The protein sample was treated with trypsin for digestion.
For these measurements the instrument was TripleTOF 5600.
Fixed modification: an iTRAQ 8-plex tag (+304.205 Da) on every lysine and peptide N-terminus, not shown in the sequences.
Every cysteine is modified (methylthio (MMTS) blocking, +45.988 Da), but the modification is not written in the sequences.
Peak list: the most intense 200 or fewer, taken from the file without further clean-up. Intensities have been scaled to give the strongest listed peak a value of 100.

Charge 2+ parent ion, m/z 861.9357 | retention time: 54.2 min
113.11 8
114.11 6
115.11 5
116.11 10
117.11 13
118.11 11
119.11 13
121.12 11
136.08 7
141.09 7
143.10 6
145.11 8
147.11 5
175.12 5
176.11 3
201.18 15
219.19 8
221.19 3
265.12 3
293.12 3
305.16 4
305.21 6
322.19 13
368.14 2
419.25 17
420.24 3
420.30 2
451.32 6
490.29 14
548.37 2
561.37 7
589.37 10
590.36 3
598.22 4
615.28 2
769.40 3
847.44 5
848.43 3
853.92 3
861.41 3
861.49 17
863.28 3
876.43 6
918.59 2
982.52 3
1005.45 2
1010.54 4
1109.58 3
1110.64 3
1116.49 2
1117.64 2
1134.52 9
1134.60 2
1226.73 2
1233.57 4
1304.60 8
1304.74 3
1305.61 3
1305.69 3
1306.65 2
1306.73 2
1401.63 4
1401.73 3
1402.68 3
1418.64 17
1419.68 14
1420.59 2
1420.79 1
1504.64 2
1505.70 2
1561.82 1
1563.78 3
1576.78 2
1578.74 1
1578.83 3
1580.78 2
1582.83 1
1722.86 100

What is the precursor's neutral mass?
The calculation (m/z − 1.00728) × 2 returns 1721.857 Da.

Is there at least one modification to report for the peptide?
No modification to report.

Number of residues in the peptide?
It has 11 residues.

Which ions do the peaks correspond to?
[(113.11, "reporter ion"), (114.11, "reporter ion"), (115.11, "reporter ion"), (116.11, "reporter ion"), (117.11, "reporter ion"), (118.11, "reporter ion"), (119.11, "reporter ion"), (121.12, "reporter ion"), (136.08, "Imm-Y"), (175.12, "y1"), (305.16, "y2-NH3"), (322.19, "y2"), (419.25, "b1"), (490.29, "b2"), (561.37, "a3"), (589.37, "b3"), (847.44, "b5"), (876.43, "y6"), (1005.45, "y7"), (1109.58, "b7"), (1116.49, "y8-H2O"), (1134.52, "y8"), (1233.57, "y9"), (1304.60, "y10"), (1722.86, "p")]

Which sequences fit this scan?
NAVEEYVYEFR (confidence 99%)

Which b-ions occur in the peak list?
b1, b2, b3, b5 and b7.

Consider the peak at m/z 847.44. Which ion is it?
m/z 847.44 = b5; the first 5 residues (NAVEE), charge 1+.